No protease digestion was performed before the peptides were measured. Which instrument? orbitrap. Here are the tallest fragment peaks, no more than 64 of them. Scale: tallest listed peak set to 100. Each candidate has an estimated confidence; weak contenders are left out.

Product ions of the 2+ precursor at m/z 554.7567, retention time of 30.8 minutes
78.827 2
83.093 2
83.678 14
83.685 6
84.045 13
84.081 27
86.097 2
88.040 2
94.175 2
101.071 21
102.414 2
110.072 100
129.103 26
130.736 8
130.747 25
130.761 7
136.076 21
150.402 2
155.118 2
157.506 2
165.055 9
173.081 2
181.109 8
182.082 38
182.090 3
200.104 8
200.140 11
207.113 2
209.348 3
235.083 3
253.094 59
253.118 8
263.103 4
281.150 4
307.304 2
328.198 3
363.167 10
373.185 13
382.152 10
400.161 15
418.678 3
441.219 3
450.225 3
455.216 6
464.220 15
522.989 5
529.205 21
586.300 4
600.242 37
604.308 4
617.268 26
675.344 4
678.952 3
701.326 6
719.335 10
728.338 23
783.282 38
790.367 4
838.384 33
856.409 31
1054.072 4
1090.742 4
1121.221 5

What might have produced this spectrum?
HDFEAKQAY (confidence 99%)

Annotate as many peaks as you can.
y1 (182.08), y2 (253.12), b2 (253.09), b3 (400.16), b4 (529.21), b5 (600.24), b6 (728.34), b8^2 (464.22), y3-H2O (363.17), b2-H2O (235.08), b3-H2O (382.15), b7-H2O (838.38), b8-H2O^2 (455.22), internal QA (200.10), internal AK (200.14), internal DF (263.10), internal AKQ (328.20), imm E-H2O (84.05), imm K-NH3 (84.08), imm D (88.04), imm Q (101.07), imm H (110.07), imm Y (136.08)